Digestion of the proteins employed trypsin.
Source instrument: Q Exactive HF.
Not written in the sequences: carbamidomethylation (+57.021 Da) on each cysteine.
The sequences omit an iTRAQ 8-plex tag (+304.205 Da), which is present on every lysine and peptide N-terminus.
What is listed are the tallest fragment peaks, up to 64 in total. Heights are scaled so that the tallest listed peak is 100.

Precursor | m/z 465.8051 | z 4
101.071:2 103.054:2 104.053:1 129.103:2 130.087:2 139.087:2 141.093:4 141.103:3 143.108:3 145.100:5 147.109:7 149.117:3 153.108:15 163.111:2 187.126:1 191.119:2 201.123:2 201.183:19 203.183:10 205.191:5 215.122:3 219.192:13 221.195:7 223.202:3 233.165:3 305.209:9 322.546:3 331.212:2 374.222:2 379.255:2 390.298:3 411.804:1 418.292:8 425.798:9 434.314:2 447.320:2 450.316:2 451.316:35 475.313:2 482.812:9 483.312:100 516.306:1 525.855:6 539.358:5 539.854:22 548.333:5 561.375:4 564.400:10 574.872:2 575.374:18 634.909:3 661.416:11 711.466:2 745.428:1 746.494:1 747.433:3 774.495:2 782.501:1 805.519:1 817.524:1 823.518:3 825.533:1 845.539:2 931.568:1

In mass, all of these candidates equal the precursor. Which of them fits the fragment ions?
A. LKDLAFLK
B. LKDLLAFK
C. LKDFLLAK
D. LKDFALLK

A: LKDLAFLK. b and y ions matched in the spectrum: 9 for A, 6 for B, 4 for C and 5 for D.

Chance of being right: 0.99
Matched peaks: 483.312 = b3++; 451.316 = y1+; 539.854 = b4++; 575.374 = b5++; 661.416 = internal KDL; 564.400 = y2+; 425.798 = b2++; 305.209 = intact tag; 418.292 = b1+; 548.333 = internal KD; 390.298 = a1+; 711.466 = y3+; 782.501 = y4+